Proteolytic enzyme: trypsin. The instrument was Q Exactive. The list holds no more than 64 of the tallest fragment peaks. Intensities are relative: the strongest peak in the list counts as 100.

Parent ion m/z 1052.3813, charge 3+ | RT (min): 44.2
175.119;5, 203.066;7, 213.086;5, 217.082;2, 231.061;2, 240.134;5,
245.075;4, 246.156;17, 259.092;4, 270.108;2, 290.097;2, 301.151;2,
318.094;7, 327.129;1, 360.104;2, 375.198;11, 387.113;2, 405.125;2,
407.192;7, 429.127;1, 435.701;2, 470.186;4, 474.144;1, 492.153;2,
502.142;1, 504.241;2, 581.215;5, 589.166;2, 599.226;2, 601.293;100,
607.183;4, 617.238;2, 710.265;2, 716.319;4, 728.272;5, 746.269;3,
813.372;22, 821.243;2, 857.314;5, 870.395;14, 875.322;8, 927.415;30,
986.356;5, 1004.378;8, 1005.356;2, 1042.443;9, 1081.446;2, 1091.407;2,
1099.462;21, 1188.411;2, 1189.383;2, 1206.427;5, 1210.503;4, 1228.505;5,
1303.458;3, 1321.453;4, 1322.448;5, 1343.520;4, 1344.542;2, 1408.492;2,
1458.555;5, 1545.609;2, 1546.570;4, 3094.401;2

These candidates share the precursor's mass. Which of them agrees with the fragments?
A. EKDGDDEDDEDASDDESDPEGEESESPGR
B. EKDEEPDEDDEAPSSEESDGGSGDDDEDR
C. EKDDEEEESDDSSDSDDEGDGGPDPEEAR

Candidate C. A count of matched b and y ions gives 2 for A, 1 for B and 23 for C.

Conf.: confident
Fragment ions: 175.119 (y1), 246.156 (y2), 375.198 (y3), 504.241 (y4), 601.293 (y5), 301.151 (y5++), 716.319 (y6), 813.372 (y7), 407.192 (y7++), 870.395 (y8), 435.701 (y8++), 927.415 (y9), 1042.443 (y10), 1099.462 (y11), 1228.505 (y12), 1343.520 (y13), 1458.555 (y14), 617.238 (b5), 875.322 (b7), 1091.407 (b9), 1206.427 (b10), 1321.453 (b11), 1408.492 (b12), 1081.446 (y11-H2O), 1210.503 (y12-H2O), 240.134 (b2-H2O), 470.186 (b4-H2O), 599.226 (b5-H2O), 728.272 (b6-H2O), 857.314 (b7-H2O), 986.356 (b8-H2O), 1188.411 (b10-H2O), 203.066 (int(SD)), 213.086 (int(PD)), 217.082 (int(ES)), 231.061 (int(DD)), 245.075 (int(DE)), 259.092 (int(EE)), 270.108 (int(GPD)), 290.097 (int(DSS)), 318.094 (int(SDD)), 327.129 (int(DGGP)), 360.104 (int(DDE)), 405.125 (int(SDDS)), 1322.448 (b11 M+1)